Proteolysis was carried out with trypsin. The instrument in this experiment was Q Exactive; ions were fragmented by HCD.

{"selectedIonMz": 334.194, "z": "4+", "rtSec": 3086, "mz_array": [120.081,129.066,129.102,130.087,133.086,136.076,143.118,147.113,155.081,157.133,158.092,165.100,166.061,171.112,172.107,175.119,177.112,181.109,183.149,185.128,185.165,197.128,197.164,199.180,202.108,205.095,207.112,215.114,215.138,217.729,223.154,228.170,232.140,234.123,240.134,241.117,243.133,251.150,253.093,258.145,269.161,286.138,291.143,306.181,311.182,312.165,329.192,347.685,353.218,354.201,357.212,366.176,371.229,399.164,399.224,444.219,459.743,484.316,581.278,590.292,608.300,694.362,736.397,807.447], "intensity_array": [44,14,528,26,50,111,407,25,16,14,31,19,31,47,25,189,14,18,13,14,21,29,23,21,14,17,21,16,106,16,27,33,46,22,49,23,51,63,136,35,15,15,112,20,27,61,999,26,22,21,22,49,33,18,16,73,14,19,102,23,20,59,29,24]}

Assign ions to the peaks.
143.118 = a2, 155.081 = int(PG), 158.092 = y1-NH3, 165.100 = y3 2+, 171.112 = b2, 175.119 = y1, 215.114 = y2-NH3, 215.138 = int(EI-CO), 223.154 = int(IH-CO), 228.170 = int(VK), 232.140 = y2, 240.134 = int(KE-H2O), 243.133 = int(EI), 251.150 = int(IH), 253.093 = int(HD), 258.145 = int(KE), 291.143 = y5 2+, 311.182 = y3-H2O, 312.165 = y3-NH3, 329.192 = y3, 347.685 = y6 2+, 353.218 = int(KEI-H2O), 357.212 = int(VKE), 366.176 = int(IHD), 371.229 = int(KEI), 444.219 = y4, 459.743 = y8-H2O 2+, 484.316 = int(KEII), 581.278 = y5, 694.362 = y6, 807.447 = y7

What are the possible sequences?
GLVKEIIHDPGR
How sure: firm

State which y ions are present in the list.
y1, y2, y3, y4, y5, y6 and y7.